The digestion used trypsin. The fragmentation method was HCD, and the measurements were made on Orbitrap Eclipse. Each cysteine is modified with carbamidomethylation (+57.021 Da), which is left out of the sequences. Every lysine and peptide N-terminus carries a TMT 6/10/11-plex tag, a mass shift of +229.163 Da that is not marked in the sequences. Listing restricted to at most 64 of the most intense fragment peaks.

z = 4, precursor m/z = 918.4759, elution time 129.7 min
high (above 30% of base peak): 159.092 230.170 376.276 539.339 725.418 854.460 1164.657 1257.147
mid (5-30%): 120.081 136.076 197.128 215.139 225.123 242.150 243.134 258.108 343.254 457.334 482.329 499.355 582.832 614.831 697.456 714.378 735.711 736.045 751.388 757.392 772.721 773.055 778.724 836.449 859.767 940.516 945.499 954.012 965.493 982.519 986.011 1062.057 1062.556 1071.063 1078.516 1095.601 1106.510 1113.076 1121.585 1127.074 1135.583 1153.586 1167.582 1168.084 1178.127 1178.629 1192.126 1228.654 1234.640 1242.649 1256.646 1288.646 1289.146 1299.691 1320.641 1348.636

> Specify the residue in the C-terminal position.
K, that is, lysine.

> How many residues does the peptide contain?
25 amino acid residues.

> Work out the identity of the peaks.
- 376.276: y1 +K
- 539.339: y2 +Y
- 725.418: y3 +W
- 854.460: y4 +E
- 982.519: y5 +Q
- 1095.601: y6 +L
- 343.254: b1 +L
- 499.355: b2 +R
- 1228.654: b8
- 614.831: b8^2
- 986.011: b14^2
- 735.711: b16^3 +FS
- 1167.582: b17^2 +E
- 778.724: b17^3
- 1288.646: b19^2 +LE
- 836.449: y4-18
- 965.493: y5-17
- 1078.516: y15-18^2
- 482.329: b2-17
- 1164.657: b8-64
- 215.139: int EL-28
- 225.123: int EL-18
- 242.150: int LQ
- 243.134: int EL
- 258.108: int QE
- 120.081: imm. F
- 136.076: imm. Y
- 159.092: imm. W
- 230.170: tag ion
- 736.045: b16^3 iso1
- 1168.084: b17^2 iso1
- 1289.146: b19^2 iso1

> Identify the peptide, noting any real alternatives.
LRPEM[+15.9949]LQDLRENTEFSELELQEWYK
Certainty: 99%

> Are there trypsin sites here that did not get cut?
Cleavage did not occur after R10; the total is 1.

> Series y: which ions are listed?
y1, y2, y3, y4, y5 and y6.

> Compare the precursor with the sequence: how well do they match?
The theoretical value, m/z 918.4761, yields a relative error of -0.3 ppm.

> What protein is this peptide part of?
Neuron-specific calcium-binding protein hippocalcin (Hpca, P84075), residues 8 to 32.